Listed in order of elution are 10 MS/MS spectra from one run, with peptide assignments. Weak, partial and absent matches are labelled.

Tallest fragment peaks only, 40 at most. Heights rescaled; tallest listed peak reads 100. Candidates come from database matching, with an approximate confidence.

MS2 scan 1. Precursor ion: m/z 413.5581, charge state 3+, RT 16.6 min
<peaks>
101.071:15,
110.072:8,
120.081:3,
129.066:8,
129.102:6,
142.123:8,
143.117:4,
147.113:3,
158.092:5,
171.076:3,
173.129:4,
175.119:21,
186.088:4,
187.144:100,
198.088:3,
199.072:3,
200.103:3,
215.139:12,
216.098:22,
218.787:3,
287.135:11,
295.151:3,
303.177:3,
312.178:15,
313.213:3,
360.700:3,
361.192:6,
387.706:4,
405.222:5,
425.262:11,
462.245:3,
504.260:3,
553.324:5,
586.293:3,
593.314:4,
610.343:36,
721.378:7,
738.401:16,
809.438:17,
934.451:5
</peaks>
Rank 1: TITNAQGQIHR, secure, 99%
Chemical formula: C51H87N19O17
Backbone bonds with an ion: 9 of 10
Termini: one end was not made by the enzyme
Annotated peaks:
m/z 187.144: a2+
m/z 610.343: y5+
m/z 216.098: internal TN
m/z 175.119: y1+
m/z 809.438: y7+
m/z 738.401: y6+
m/z 312.178: y2+
m/z 101.071: Imm-Q
m/z 215.139: b2+
m/z 287.135: internal TNA
m/z 425.262: y3+
m/z 110.072: Imm-H
m/z 721.378: y6-NH3+
m/z 361.192: y6-NH3++
m/z 158.092: y1-NH3+
m/z 405.222: y7++
m/z 553.324: y4+
m/z 186.088: internal NA
m/z 593.314: y5-NH3+
m/z 462.245: y8++
m/z 295.151: y2-NH3+
m/z 198.088: internal TN-H2O
m/z 504.260: y9-NH3++
m/z 200.103: internal AQ

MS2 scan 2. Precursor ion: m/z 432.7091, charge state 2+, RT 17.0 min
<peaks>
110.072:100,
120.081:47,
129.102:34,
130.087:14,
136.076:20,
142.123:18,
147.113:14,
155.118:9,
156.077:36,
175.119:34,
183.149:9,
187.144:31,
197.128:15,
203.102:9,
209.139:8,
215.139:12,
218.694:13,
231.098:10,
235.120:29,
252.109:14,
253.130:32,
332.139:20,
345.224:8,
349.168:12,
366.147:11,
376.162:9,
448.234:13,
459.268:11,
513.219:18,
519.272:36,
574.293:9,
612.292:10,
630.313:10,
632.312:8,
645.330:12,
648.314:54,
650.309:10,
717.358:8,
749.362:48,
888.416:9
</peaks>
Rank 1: HNNFVPH, secure, 98%
Chemical formula: C39H53N13O10
Backbone bonds with an ion: 5 of 6
Termini: one end was not made by the enzyme
Annotated peaks:
m/z 110.072: Imm-H
m/z 120.081: Imm-F
m/z 156.077: y1+
m/z 253.130: y2+
m/z 235.120: y2-H2O+
m/z 513.219: b4+
m/z 252.109: b2+
m/z 366.147: b3+
m/z 612.292: b5+
m/z 376.162: internal NNF

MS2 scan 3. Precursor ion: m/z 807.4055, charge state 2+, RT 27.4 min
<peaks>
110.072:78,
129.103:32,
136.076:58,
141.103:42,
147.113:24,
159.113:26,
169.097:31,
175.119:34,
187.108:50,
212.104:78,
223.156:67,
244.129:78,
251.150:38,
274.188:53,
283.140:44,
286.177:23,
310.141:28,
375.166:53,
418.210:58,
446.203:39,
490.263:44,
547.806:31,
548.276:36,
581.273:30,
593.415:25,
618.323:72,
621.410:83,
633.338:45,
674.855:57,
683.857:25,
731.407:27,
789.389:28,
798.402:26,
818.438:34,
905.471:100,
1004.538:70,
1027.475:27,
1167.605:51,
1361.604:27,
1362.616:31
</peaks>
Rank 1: APNYYVSSIGASQQK via the M+1 peak, secure, 99%
Chemical formula: C71H109N19O24
Backbone bonds with an ion: 10 of 14
Annotated peaks:
m/z 905.471: y9+
m/z 618.323: y6+
m/z 1004.538: y10+
m/z 418.210: a4+
m/z 136.076: Imm-Y
m/z 375.166: internal PNY
m/z 1167.605: y11+
m/z 283.140: b3+
m/z 490.263: y4+
m/z 141.103: a2+
m/z 446.203: b4+
m/z 818.438: y8+
m/z 129.103: y1-H2O+
m/z 169.097: b2+
m/z 731.407: y7+
m/z 147.113: y1+

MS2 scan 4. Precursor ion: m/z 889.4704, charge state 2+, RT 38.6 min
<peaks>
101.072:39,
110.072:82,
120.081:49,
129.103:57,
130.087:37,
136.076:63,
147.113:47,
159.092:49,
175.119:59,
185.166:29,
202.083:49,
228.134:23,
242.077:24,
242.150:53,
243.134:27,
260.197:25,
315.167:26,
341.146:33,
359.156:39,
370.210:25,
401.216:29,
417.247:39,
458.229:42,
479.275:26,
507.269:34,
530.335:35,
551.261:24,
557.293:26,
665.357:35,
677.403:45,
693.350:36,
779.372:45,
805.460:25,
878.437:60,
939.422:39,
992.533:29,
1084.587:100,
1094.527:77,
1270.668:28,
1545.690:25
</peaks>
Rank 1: LQQHWPLEQDELLK via the M+1 peak, probable, 90%
Chemical formula: C81H125N21O24
Backbone bonds with an ion: 6 of 13
Annotated peaks:
m/z 1084.587: y9+
m/z 110.072: Imm-H
m/z 129.103: y1-H2O+
m/z 242.150: b2+
m/z 159.092: Imm-W
m/z 147.113: y1+
m/z 101.072: Imm-Q
m/z 130.087: y1-NH3+
m/z 693.350: b5+
m/z 665.357: a5+
m/z 507.269: b4+
m/z 1270.668: y10+
m/z 479.275: a4+
m/z 370.210: b3+
m/z 260.197: y2+

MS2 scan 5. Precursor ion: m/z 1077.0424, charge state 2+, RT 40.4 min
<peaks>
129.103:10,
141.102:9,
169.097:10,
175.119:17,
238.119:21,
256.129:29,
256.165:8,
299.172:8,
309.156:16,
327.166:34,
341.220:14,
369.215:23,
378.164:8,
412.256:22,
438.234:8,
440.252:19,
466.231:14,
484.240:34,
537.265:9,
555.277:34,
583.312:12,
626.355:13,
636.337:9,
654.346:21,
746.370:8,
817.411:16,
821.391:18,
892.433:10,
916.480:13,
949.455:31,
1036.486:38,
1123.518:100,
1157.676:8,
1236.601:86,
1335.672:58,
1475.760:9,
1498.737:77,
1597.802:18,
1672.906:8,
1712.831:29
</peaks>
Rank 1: APSAIDVYVISSGAGTQSAAMR via the M+1 peak, secure, 99%
Chemical formula: C91H150N26O32S
Backbone bonds with an ion: 14 of 21
Annotated peaks:
m/z 1123.518: y12+
m/z 1236.601: y13+
m/z 1498.737: y15+
m/z 1335.672: y14+
m/z 1036.486: y11+
m/z 484.240: internal PSAID
m/z 327.166: b4+
m/z 555.277: b6+
m/z 949.455: y10+
m/z 256.129: b3+
m/z 1712.831: y17+
m/z 369.215: internal PSAI
m/z 412.256: a5+
m/z 654.346: b7+
m/z 238.119: b3-H2O+
m/z 440.252: b5+
m/z 1597.802: y16+
m/z 821.391: y8+
m/z 175.119: y1+
m/z 817.411: b8+
m/z 309.156: b4-H2O+
m/z 916.480: b9+
m/z 626.355: a7+
m/z 583.312: internal PSAIDV
m/z 892.433: y9+
m/z 169.097: b2+
m/z 636.337: b7-H2O+
m/z 537.265: b6-H2O+
m/z 141.102: a2+
m/z 746.370: y7-H2O+
m/z 299.172: a4+
m/z 378.164: internal DVY

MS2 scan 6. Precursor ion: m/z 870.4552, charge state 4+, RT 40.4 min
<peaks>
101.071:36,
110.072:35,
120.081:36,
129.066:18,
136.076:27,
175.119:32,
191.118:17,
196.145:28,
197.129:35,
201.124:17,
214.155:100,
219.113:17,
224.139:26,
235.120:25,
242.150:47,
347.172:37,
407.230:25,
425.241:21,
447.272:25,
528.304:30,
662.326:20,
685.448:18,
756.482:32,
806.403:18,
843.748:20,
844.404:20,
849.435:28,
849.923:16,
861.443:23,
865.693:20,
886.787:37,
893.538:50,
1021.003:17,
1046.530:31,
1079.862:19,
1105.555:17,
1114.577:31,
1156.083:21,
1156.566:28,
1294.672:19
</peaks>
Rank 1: QIVTLTYPHIGNVGTNASDEESSAVHAQGLVIR via the M+2 peak, probable, 85%
Chemical formula: C150H242N44O51
Backbone bonds with an ion: 9 of 32
Annotated peaks:
m/z 214.155: a2+
m/z 893.538: y8+
m/z 242.150: b2+
m/z 886.787: y26+++
m/z 101.071: a1+
m/z 110.072: Imm-H
m/z 756.482: y7+
m/z 175.119: y1+
m/z 849.435: y16++
m/z 136.076: Imm-Y
m/z 224.139: b2-H2O+
m/z 235.120: internal PH
m/z 447.272: y8++
m/z 1156.083: y23++
m/z 425.241: b4-NH3+
m/z 865.693: parent-NH3++++
m/z 685.448: y6+
m/z 201.124: internal VT
m/z 1021.003: y20++

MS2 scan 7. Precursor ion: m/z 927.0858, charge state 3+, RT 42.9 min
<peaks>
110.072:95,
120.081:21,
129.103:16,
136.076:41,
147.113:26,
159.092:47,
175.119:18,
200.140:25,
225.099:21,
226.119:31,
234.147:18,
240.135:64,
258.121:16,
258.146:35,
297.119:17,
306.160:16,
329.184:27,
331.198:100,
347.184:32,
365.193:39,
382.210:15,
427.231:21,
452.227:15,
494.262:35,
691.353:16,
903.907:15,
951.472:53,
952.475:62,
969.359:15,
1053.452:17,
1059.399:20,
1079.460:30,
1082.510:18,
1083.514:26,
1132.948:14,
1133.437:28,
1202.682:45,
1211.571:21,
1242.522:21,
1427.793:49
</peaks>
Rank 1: NLHSFTWSPYLNHEWDEEYPSK, probable, 90%
Chemical formula: C129H171N31O39
Backbone bonds with an ion: 8 of 21
Termini: one end was not made by the enzyme
Annotated peaks:
m/z 331.198: y3+
m/z 110.072: Imm-H
m/z 159.092: Imm-W
m/z 136.076: Imm-Y
m/z 365.193: b3+
m/z 494.262: y4+
m/z 347.184: b3-H2O+
m/z 147.113: y1+
m/z 200.140: a2+
m/z 225.099: internal HS
m/z 120.081: Imm-F
m/z 234.147: y2+
m/z 1053.452: y8+
m/z 129.103: y1-H2O+
m/z 452.227: b4+
m/z 903.907: y14++

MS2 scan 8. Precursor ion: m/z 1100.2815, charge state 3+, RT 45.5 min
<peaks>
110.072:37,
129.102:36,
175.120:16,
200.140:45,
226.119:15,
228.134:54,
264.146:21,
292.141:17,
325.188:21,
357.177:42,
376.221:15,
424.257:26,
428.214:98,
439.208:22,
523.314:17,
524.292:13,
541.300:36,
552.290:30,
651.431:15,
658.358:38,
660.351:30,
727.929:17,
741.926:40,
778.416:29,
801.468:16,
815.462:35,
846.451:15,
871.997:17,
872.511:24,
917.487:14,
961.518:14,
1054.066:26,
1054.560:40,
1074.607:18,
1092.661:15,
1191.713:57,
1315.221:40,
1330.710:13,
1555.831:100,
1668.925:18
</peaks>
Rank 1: NIEALKPQVVVPGHFLPGAAQTLASVHFTQK via the M+1 peak, secure, 99%
Chemical formula: C152H241N41O41
Backbone bonds with an ion: 14 of 30
Annotated peaks:
m/z 1555.831: y15+
m/z 428.214: b4+
m/z 1191.713: b11+
m/z 228.134: b2+
m/z 200.140: a2+
m/z 357.177: b3+
m/z 1054.560: y20++ isotope
m/z 1315.221: y25++
m/z 741.926: b14++
m/z 110.072: Imm-H
m/z 541.300: b5+
m/z 129.102: y1-H2O+
m/z 815.462: b15++
m/z 660.351: y5+
m/z 778.416: y15++
m/z 424.257: internal PQVV
m/z 1054.066: y20++
m/z 439.208: internal PGHF
m/z 325.188: internal PQV
m/z 1668.925: y16+
m/z 292.141: internal PGH
m/z 871.997: b16++
m/z 376.221: y3+
m/z 226.119: internal PQ
m/z 846.451: y7+
m/z 917.487: y8+
m/z 1330.710: y12+

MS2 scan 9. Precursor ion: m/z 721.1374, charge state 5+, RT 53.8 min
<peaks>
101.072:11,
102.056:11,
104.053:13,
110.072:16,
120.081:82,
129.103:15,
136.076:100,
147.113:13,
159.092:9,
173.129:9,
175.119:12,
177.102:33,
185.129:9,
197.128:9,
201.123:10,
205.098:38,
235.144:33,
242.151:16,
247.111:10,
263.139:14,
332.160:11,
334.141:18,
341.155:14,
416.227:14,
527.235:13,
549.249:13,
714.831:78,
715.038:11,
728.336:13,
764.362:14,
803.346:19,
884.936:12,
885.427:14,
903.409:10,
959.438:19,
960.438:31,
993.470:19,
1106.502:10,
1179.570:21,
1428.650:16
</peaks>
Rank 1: AFEHTAAYDSMIANYFGALVPAYHGETEQPSGR via the M+1 peak, probable, 85%
Chemical formula: C161H230N42O51S
Backbone bonds with an ion: 9 of 32
Annotated peaks:
m/z 136.076: Imm-Y
m/z 120.081: Imm-F
m/z 714.831: y13++
m/z 205.098: internal FG
m/z 177.102: internal FG-CO
m/z 960.438: y9+
m/z 242.151: internal GAL
m/z 1428.650: y13+
m/z 110.072: Imm-H
m/z 416.227: y4+
m/z 764.362: y14++
m/z 104.053: Imm-M
m/z 728.336: b7+
m/z 549.249: y10++
m/z 884.936: y17++
m/z 175.119: y1+
m/z 332.160: internal PAY
m/z 101.072: Imm-Q
m/z 102.056: Imm-E
m/z 903.409: y8+
m/z 185.129: internal IA
m/z 197.128: internal VP

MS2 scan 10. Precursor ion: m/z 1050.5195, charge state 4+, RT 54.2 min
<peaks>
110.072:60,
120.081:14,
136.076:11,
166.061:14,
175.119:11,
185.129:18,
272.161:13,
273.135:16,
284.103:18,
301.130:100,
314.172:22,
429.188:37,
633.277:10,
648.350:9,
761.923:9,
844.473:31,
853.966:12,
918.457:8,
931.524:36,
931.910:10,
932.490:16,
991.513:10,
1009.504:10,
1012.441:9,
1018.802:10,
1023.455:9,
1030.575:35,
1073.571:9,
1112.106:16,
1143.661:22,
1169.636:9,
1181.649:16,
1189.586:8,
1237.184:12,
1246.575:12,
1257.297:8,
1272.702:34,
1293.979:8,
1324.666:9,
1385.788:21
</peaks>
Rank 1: YHQGFSSDVETEGGMVHLALAFNPSHLEIVSPVVMGSVR via the M+2 peak, favoured, 80%; or YHQGFSSDVETEGGMVHLALAFN[Deamidated]PSHLEIVSPVVMGSVR via the M+1 peak, outside chance, 10%
Annotated peaks (first sequence):
m/z 301.130: b2+
m/z 110.072: Imm-H
m/z 429.188: b3+
m/z 1030.575: y10+
m/z 1272.702: y12+
m/z 844.473: y8+
m/z 1143.661: y11+
m/z 1385.788: y13+
m/z 185.129: internal LA
m/z 1112.106: y21++
m/z 273.135: a2+
m/z 120.081: Imm-F
m/z 1237.184: y23++
m/z 853.966: y16++
m/z 136.076: Imm-Y
m/z 175.119: y1+
m/z 633.277: b5+
m/z 1018.802: b28+++
m/z 1023.455: b19++
m/z 648.350: y6+
m/z 761.923: y14++

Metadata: Protein digestion was performed with trypsin. The data come from Q Exactive.